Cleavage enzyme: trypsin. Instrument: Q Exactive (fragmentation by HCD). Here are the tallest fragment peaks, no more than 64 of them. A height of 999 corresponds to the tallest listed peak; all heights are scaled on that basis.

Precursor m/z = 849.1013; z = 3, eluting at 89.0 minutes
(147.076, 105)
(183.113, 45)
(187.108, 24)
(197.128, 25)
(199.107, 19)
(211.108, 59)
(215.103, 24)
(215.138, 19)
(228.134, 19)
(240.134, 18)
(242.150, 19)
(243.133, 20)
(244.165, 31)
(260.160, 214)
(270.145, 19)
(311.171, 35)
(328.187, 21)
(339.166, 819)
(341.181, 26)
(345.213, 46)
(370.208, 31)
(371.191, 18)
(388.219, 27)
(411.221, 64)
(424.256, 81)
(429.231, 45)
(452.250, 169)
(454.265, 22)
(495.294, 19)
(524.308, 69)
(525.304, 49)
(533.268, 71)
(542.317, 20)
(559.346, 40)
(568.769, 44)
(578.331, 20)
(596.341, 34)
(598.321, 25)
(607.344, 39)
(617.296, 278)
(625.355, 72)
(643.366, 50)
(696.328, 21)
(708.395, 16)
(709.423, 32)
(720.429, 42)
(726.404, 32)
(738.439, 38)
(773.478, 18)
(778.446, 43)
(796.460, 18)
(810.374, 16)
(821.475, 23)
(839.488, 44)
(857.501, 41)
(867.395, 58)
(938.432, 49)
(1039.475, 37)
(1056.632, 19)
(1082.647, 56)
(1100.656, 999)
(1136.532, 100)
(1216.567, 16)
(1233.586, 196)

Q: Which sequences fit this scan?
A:
  TPAALAALSLTGSGTPPTAGNYPSSSR	confident, 99%

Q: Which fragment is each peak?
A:
533.268 y5
696.328 y6
810.374 y7
867.395 y8
938.432 y9
1039.475 y10
1136.532 y11
568.769 y11 2+
1233.586 y12
617.296 y12 2+
199.107 b2
270.145 b3
341.181 b4
454.265 b5
525.304 b6
596.341 b7
709.423 b8
796.460 b9
1216.567 y12-NH3
578.331 b7-H2O
778.446 b9-H2O
242.150 a3
240.134 int. PAA
424.256 int. PAALA
495.294 int. PAALAA

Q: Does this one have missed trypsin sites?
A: The peptide contains none.

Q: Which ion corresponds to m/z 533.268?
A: Peak m/z 533.268 -> y5: the last 5 residues (PSSSR), charge 1+.

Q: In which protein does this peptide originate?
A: Serine/arginine repetitive matrix 2 (Srrm2, A0A8I6A2Y2), residues 2258 to 2284; it is shared, with other genes numbering 1.

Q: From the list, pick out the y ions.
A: y5, y6, y7, y8, y9, y10, y11 and y12.